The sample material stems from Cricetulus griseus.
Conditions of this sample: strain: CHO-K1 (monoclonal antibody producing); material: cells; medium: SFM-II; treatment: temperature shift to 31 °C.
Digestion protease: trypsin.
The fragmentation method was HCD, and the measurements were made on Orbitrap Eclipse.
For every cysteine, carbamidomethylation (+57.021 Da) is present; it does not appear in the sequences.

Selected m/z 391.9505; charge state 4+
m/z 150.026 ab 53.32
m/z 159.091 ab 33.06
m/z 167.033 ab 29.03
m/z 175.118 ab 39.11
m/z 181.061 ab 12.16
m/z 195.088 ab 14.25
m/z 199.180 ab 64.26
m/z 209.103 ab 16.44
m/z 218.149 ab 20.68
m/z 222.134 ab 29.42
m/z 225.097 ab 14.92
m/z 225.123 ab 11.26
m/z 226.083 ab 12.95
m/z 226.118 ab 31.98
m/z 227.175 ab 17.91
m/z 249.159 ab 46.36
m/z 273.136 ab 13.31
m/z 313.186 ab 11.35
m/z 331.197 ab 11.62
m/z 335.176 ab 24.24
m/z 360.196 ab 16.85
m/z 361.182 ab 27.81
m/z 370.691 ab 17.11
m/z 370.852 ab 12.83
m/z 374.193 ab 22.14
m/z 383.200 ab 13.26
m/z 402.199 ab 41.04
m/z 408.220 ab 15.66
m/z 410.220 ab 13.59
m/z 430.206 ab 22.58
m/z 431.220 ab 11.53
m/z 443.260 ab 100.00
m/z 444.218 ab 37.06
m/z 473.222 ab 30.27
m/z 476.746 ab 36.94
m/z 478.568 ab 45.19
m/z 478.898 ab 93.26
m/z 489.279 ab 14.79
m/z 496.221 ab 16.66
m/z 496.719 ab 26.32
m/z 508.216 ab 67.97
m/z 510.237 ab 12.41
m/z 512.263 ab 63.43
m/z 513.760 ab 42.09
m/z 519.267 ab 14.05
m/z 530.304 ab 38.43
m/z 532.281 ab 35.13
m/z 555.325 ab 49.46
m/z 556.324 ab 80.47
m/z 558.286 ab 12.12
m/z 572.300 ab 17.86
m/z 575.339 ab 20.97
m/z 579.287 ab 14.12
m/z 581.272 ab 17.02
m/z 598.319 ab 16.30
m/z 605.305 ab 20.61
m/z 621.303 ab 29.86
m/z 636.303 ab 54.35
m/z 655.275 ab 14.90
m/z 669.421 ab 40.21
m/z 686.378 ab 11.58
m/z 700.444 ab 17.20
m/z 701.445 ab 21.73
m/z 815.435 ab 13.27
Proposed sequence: LQNWAHEKDPQAK
Estimated probability: 99%
Also possible: -
PTMs: none | Elemental formula: C69H105N21O21 | Theoretical neutral mass: 1563.7794 Da | Intensity explained: 21% | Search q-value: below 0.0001 | Precursor neutral mass: 1563.773 Da
Fragment matches:
imm. W	159.091
y2+	218.149
y4++	222.134
b2-NH3+	225.123
y6-NH3++	335.176
y7++	408.220
y4+	443.260
y8++	476.746
y9++	512.263
y5+	558.286
y10++	605.305
y6+	686.378
y7+	815.435